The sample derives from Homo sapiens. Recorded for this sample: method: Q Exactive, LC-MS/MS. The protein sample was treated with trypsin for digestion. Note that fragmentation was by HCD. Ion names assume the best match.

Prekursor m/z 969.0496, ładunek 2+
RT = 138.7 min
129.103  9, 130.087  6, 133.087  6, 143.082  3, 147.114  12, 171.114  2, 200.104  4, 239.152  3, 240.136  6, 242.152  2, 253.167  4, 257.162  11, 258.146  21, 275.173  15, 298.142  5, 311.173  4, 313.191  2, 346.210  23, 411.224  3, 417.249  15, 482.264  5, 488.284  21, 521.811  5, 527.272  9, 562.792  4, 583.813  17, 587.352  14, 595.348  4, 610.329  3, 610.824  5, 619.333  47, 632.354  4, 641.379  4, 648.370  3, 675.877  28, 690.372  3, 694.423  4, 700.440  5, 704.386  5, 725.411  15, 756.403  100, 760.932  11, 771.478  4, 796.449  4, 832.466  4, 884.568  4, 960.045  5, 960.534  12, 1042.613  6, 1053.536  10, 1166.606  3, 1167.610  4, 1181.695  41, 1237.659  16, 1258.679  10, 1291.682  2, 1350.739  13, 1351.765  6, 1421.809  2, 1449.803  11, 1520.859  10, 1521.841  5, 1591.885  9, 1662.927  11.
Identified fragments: y1 +K (147.114), y2 +Q (275.173), y3 +A (346.210), y4 +A (417.249), y5 +A (488.284), y6 +V (587.352), y7 +I (700.440), y8 +A (771.478), y9 +L (884.568), y12 +PAE (1181.695), b6 (641.379), b7 +D (756.403), b10 +PAE (1053.536), b10++ (527.272), b11++ +L (583.813), b12 +A (1237.659), b12++ (619.333), b13 +I (1350.739), b13++ (675.877), b14 +V (1449.803), b14++ (725.411), b15 +A (1520.859), b15++ (760.932), b16 +A (1591.885), b16++ (796.449), b17 +A (1662.927), y1-H2O (129.103), y1-NH3 (130.087), y2-H2O (257.162), y2-NH3 (258.146), b2-NH3 (253.167), b12-H2O++ (610.329), b12-NH3++ (610.824), a14 (1421.809), precursor-H2O++ (960.045), precursor-NH3++ (960.534), AA internal (143.082), VA internal (171.114), AQ internal (200.104), VAA internal (242.152), PAE internal (298.142), VAAA internal (313.191), PAEL internal (411.224), PAELA internal (482.264), PAELAI internal (595.348)
Match: LRSGNLDPAELAIVAAAQK
Conf.: near certain, 99%
Modifications: none
Chemical formula: C84H145N25O27
Theoretical neutral mass: 1936.0742 Da
Error: +5.4 ppm
Backbone bonds with an ion: 11 of 18
Organism: Homo sapiens